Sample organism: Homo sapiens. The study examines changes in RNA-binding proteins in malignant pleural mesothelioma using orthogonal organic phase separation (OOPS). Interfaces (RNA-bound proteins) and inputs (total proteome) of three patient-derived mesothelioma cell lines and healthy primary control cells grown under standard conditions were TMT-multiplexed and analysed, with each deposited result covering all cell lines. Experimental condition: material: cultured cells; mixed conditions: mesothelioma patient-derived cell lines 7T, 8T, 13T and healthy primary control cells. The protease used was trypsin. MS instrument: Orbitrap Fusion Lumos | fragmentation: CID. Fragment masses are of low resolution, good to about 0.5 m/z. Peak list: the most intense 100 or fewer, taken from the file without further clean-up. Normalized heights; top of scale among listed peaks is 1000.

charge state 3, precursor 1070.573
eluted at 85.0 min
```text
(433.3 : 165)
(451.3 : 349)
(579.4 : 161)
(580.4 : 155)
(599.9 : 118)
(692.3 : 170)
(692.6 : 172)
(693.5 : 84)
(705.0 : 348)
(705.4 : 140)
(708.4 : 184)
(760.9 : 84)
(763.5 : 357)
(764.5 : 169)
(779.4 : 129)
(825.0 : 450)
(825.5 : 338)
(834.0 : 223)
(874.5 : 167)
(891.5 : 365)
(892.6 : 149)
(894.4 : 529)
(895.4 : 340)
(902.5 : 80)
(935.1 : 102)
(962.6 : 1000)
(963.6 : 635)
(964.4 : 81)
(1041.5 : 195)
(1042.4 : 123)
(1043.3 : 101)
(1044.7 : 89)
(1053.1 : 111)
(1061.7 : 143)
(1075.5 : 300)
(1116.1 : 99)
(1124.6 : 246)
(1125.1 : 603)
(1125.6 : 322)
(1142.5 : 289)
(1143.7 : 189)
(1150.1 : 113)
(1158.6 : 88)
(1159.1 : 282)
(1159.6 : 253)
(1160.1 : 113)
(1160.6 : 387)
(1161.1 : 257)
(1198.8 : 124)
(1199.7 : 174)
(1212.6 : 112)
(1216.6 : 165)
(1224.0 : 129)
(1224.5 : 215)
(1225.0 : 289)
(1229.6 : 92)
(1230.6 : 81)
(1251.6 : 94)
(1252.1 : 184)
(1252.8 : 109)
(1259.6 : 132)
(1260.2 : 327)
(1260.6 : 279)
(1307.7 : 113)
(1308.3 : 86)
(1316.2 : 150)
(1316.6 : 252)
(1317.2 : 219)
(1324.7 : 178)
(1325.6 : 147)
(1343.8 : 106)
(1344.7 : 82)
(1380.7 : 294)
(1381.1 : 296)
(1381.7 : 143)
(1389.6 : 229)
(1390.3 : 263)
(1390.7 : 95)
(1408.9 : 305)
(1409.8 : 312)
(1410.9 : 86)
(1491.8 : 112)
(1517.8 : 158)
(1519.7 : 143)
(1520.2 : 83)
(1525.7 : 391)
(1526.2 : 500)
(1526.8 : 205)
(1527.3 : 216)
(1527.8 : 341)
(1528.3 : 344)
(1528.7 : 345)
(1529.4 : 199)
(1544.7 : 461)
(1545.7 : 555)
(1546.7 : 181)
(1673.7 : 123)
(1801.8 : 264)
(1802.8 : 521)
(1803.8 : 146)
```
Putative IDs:
  (tmtpro)-QFQADFTSLSDQEPLHVAQALQK(tmtpro): 0.99
PTMs: a TMTpro tag on the N-terminus and a TMTpro tag on K23
Explained intensity: 46%
Cleavages seen: 16 of 22
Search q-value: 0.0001
Organism: Homo sapiens
Measured neutral mass: 3208.697 Da
Peaks accounted for: 451.3 (y1), 579.4 (y2), 763.5 (y4), 891.5 (y5), 962.6 (y6), 1061.7 (y7), 1198.8 (y8), 599.9 (y8²⁺), 1408.9 (y10), 705.0 (y10²⁺), 834.0 (y12²⁺), 1159.1 (y18²⁺), 1252.1 (y20²⁺), 708.4 (b3), 779.4 (b4), 894.4 (b5), 1041.5 (b6), 1142.5 (b7), 1229.6 (b8), 1544.7 (b11), 1801.8 (b13), 1075.5 (b16²⁺), 1224.5 (b19²⁺), 1259.6 (b20²⁺), 1316.6 (b21²⁺), 874.5 (y5-NH3), 1044.7 (y7-NH3), 1212.6 (b8-NH3), 433.3 (b1 or y1-H2O), 1124.6 (b17²⁺ or b7-H2O), 764.5 (y4 M+1), 892.6 (y5 M+1), 895.4 (b5 M+1), 963.6 (y6 M+1), 1042.4 (b6 M+1), 1143.7 (b7 M+1), 1230.6 (b8 M+1), 1409.8 (y10 M+1), 1545.7 (b11 M+1)